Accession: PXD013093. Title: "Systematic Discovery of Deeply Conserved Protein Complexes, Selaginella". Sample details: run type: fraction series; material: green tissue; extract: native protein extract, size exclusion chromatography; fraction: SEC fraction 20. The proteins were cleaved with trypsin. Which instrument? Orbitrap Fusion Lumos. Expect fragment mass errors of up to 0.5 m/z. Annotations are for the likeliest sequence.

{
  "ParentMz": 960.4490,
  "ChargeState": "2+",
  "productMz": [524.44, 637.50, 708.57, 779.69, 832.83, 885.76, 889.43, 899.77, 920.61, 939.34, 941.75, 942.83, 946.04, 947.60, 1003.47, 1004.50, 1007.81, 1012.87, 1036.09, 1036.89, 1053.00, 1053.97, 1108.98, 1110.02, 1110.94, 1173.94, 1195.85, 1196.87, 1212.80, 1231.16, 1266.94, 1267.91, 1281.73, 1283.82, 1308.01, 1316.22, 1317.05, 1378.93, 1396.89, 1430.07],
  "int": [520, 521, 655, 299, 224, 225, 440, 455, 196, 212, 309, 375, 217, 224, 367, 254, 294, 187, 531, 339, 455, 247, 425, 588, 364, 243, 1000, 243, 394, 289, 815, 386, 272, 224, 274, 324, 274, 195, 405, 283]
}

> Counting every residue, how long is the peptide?
Its length is 17 residues.

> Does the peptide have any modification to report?
No, nothing to report.

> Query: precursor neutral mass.
Take the m/z, subtract 1.00728, multiply what remains by 2, and you get 1918.883 Da.

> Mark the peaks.
524.44 is y3, 637.50 is y4 or b6-17, 708.57 is y5, 779.69 is y6, 1007.81 is y8, 1108.98 is y9, 1195.85 is y10, 1196.87 is y10 isotope, 1212.80 is b12, 1266.94 is y11, 1267.91 is y11 isotope, 1283.82 is b13, 1378.93 is b14-18, 1396.89 is b14, 1430.07 is y12

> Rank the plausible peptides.
DGGFNYASTDLAALWYR (99%)

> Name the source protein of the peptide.
arginine--tRNA ligase (SELMODRAFT_140217, D8QP34), residues 323 to 339 (shared; other genes: 1).

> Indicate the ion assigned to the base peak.
The peak at m/z 1195.85 is y10: the last 10 residues (STDLAALWYR), charge 1+.

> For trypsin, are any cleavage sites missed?
The peptide contains none.